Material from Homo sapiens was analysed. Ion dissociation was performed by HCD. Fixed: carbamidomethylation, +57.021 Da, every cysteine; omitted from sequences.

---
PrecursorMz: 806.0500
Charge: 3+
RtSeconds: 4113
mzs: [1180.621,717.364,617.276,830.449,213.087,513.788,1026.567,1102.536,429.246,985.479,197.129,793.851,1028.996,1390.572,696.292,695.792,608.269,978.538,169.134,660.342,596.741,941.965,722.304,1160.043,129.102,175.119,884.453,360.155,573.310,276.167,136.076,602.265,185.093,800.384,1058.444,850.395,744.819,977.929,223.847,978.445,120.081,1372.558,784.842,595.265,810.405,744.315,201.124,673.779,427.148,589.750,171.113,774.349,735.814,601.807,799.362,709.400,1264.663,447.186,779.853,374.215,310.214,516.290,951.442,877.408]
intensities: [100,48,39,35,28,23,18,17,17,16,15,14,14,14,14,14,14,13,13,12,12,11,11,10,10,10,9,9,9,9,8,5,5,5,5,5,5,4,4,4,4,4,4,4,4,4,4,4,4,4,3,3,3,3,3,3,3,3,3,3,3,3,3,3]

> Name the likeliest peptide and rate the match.
PDFSSDEEREPTPVLGSGAAAAGR
How sure: very strong

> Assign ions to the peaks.
120.08 imm F, 169.13 int. PV-28, 171.11 int. LG, 175.12 y1, 185.09 a2, 197.13 int. PV, 213.09 b2, 310.21 int. PVL, 360.16 b3, 374.22 y4, 447.19 b4, 513.79 y12^2+, 516.29 y6, 573.31 y7, 596.74 b10^2+, 660.34 y8, 695.79 b12^2+, 696.29 b12^2+ M+1, 717.36 y9, 744.32 b13^2+, 744.82 b13^2+ M+1, 784.84 b14-18^2+, 793.85 b14^2+, 830.45 y10, 850.40 b15^2+, 884.45 y18^2+, 941.97 y19^2+, 977.93 b19-17^2+, 985.48 y20^2+, 1026.57 y12, 1029.00 y21^2+, 1102.54 y22^2+, 1160.04 y23^2+, 1372.56 b12-18, 1390.57 b12

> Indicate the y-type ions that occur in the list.
y1, y4, y6, y7, y8, y9, y10, y12, y18, y19, y20, y21, y22 and y23.

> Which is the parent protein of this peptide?
Lamina-associated polypeptide 2, isoform alpha (TMPO, P42166), residues 63 to 86.

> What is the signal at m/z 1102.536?
The ion at m/z 1102.536 is y22^2+, corresponding to the last 22 residues (FSSDEEREPTPVLGSGAAAAGR), charge 2+.